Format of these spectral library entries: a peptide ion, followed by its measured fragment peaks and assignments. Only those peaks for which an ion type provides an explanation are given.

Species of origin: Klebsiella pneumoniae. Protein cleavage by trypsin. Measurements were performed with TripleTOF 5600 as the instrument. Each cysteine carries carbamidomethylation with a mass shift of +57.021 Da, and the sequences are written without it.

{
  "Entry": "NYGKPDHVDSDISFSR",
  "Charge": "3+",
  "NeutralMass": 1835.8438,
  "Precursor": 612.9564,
  "Mz": [136.076, 158.093, 175.119, 250.119, 278.113, 335.137, 350.146, 496.253, 581.782, 609.337, 687.821, 688.319, 724.365, 811.392, 926.420, 1025.494, 1162.559],
  "I": [52, 6, 12, 67, 12, 8, 12, 41, 23, 59, 23, 30, 10, 40, 100, 26, 10],
  "ann": ["Y immonium", "y1-NH3", "y1", "a2", "b2", "b3", "internal-PDH", "y4", "y10++", "y5", "y12++", "y12++ 13C", "y6", "y7", "y8", "y9", "y10"]
}
Match confidence: 0.99

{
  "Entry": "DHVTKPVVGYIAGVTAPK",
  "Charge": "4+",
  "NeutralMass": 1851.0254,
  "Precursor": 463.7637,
  "Mz": [86.098, 110.072, 129.102, 130.088, 136.078, 197.128, 225.099, 226.155, 227.138, 235.083, 244.165, 253.092, 296.197, 315.198, 334.156, 352.165, 416.249, 453.212, 458.250, 515.310, 581.312, 643.385, 933.525, 1096.575],
  "I": [40, 9, 30, 7, 21, 8, 15, 16, 14, 17, 65, 100, 6, 11, 9, 21, 25, 13, 5, 7, 7, 16, 3, 5],
  "ann": ["L/I immonium", "H immonium", "y1-H2O", "y1-NH3", "Y immonium", "internal-PV", "a2", "y2-H2O", "y2-NH3", "b2-H2O", "y2", "b2", "internal-PVV", "y3", "b3-H2O", "b3", "y4", "b4", "b9-H2O++", "y5", "b5", "y7", "b9", "b10"]
}
Match confidence: 0.99

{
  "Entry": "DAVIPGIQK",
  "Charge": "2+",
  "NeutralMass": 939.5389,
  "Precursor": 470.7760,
  "Mz": [86.096, 101.070, 159.077, 187.071, 257.160, 258.143, 275.165, 286.141, 381.250, 445.274, 542.325, 754.468],
  "I": [42, 16, 57, 81, 26, 58, 21, 55, 10, 26, 100, 5],
  "ann": ["L/I immonium", "Q immonium", "a2", "b2", "y2-H2O", "a3", "y2", "b3", "internal-AVIP", "y4", "y5", "y7"]
}
Match confidence: 0.98